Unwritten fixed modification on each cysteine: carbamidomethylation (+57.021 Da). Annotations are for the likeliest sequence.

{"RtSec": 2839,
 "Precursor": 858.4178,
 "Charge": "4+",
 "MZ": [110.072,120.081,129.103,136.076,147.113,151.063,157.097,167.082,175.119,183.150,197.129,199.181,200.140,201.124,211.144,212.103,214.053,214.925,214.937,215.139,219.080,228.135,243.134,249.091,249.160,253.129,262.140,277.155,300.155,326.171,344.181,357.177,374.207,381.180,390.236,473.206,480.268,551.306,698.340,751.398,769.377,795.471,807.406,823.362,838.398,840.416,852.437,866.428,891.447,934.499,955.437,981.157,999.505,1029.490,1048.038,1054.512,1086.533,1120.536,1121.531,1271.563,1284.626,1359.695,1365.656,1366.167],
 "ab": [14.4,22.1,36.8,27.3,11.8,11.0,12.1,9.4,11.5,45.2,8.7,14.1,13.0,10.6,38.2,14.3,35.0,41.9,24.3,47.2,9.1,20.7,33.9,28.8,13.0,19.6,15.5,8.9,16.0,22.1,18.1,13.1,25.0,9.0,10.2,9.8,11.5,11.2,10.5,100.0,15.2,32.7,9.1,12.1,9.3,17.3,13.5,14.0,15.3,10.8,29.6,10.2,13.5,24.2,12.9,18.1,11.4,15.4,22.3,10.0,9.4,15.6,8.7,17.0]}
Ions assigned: 751.398 y6 | 215.139 a2 | 129.103 y1-18 | 243.134 b2 | 136.076 imm Y | 374.207 int(PLY) | 1029.490 y8 | 326.171 b3-18 | 344.181 b3 | 1366.167 y22^2 13C | 262.140 y2 | 866.428 y7 | 1048.038 y17^2 | 147.113 y1 | 390.236 y3 | 473.206 b4-18 | 807.406 y13^2 | 277.155 y4^2 | 1365.656 y22^2
Putative IDs:
- LETM[+15.9949]PLYLEDDIRPDIKDDIYDPTYKDK (90%)
Calculated mass: 3429.6538 Da; Backbone bonds with an ion: 12 of 27; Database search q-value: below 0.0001; Source protein: Stearoyl-CoA desaturase (SCD, O00767); Organism: Homo sapiens; Stretches of unproven order: L1-E2, M4-L6, Y7-D11, I12-D15, I16-I20, P23-T24

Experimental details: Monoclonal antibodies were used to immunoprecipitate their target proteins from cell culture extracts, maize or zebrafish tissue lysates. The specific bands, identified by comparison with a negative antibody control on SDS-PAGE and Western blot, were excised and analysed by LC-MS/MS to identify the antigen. Experimental condition: material: SDS-PAGE gel band of immunoprecipitate; treatment: immunoprecipitation with monoclonal antibody; extract: antibody pull-down, in-gel digest. The proteins underwent trypsin digestion. Fragmentation | HCD.